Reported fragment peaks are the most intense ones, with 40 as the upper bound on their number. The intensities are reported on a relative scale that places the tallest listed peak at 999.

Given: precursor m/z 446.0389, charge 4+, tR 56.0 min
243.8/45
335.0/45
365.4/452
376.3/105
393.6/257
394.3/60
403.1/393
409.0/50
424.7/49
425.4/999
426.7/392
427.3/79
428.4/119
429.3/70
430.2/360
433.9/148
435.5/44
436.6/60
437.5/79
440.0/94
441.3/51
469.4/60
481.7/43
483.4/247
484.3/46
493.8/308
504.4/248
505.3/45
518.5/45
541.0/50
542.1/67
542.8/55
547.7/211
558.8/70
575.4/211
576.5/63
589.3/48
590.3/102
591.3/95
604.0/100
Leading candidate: (+229.16)-K(+229.16)QIHQIAQK(+229.16) (prob. 0.80)
Measured neutral mass: 1780.126 Da
Peak identities: y1 at 376.3 | y2 at 504.4 | y3 at 575.4 | y5++ at 409.0 | b4++ at 483.4 | b5++ at 547.7 | b5+++ at 365.4 | b6++ at 604.0 | b6+++ at 403.1 | b7+++ at 426.7 | y2 isotope at 505.3 | y3 isotope at 576.5

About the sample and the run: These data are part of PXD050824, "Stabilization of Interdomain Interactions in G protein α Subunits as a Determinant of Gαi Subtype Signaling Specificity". The sample analysed here came from Homo sapiens. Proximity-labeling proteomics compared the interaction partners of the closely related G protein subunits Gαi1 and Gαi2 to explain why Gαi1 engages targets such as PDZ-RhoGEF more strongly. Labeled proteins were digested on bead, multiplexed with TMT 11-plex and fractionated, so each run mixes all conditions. The enzyme used for digestion was trypsin. Fragmentation by CID; spectra measured on Orbitrap Fusion. The fragment scans are low resolution (about ±0.5 m/z).